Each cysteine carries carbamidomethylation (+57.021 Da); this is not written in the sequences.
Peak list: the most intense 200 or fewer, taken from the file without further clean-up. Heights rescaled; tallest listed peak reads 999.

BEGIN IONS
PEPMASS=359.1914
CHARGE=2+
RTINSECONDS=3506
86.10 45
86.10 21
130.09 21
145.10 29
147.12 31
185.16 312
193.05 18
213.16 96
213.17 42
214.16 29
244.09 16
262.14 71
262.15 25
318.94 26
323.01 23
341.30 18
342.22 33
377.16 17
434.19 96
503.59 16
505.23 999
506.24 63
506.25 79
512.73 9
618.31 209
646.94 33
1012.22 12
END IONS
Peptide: VIAGDDK
Match confidence: 0.99
Modified residues: none
Formula: C30H52N8O12
Calculated monoisotopic mass: 716.3705 Da
Precursor mass error: -3.1 ppm
Intensity explained: 79%
Backbone bonds with an ion: 5 of 6
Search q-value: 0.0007
Precursor neutral mass: 716.368 Da
Fragment ions: y2 262.14, y3 377.16, y4 434.19, y5 505.23, y6 618.31, b2 213.16, a2 185.16, L/I immonium 86.10, b2 isotope 214.16

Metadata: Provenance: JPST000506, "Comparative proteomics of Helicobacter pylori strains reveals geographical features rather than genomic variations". Sample conditions: organism: Helicobacter pylori. Digestion: trypsin.